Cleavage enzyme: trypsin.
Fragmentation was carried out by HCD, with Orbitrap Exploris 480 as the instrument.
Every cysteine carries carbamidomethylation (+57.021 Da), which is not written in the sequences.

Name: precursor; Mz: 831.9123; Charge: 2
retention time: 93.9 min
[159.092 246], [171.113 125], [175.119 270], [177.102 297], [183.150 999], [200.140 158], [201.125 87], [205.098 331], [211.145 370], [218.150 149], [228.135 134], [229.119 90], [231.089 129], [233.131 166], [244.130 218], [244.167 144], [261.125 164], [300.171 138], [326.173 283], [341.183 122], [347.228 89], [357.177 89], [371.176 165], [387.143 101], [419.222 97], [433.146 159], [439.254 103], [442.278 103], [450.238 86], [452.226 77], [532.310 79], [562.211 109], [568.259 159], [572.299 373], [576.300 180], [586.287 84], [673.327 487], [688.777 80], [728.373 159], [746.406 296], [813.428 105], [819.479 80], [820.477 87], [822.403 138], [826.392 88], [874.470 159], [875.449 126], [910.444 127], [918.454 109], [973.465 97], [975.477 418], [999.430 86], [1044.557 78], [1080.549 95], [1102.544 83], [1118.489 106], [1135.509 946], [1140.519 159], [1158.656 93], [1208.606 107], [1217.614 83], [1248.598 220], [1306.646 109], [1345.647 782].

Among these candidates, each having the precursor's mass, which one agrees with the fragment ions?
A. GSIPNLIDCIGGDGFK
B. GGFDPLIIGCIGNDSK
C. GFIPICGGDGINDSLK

The answer is GFIPICGGDGINDSLK, option C. b and y ions matched in the spectrum: 0 for A, 0 for B and 11 for C.

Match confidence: 99%
What each peak is: y11 (1135.509), y13 (1345.647), y13²⁺ (673.327), y10 (975.477), b2 (205.098), a2 (177.102), y7 (746.406), y12 (1248.598), y5 (576.300), int. PIC (371.176), y11²⁺ (568.259), b3-H2O (300.171), y9 (918.454), y11-NH3 (1118.489), y3 (347.228)